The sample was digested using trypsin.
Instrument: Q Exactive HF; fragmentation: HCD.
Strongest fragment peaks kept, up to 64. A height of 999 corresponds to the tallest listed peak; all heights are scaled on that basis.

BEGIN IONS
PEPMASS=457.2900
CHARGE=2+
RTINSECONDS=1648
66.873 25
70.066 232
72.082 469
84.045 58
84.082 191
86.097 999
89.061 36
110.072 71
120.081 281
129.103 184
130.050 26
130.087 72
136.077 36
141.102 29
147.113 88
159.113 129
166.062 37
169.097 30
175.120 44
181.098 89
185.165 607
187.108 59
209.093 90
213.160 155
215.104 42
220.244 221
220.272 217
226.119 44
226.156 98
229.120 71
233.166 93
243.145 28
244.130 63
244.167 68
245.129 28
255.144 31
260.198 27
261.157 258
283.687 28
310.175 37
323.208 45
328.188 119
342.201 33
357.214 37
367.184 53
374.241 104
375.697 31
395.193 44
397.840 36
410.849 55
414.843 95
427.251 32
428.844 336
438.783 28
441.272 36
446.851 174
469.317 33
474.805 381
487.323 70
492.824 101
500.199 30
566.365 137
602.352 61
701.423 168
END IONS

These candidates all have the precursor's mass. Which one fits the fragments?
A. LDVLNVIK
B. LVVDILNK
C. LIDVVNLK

Answer: B (LVVDILNK).

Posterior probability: 99%
Marked peaks:
imm. V: 72.082
imm. K-NH3: 84.082
imm. L/I: 86.097
y1-H2O: 129.103
y1-NH3: 130.087
y1: 147.113
a2: 185.165
internal VD-CO: 187.108
b2: 213.160
internal VD: 215.104
internal DI: 229.120
y2-H2O: 243.145
y2-NH3: 244.130
y4++: 244.167
y2: 261.157
internal VDI: 328.188
internal DIL: 342.201
y3-NH3: 357.214
y3: 374.241
b4: 427.251
internal VDIL: 441.272
y4-H2O: 469.317
y4: 487.323
y5: 602.352
y6: 701.423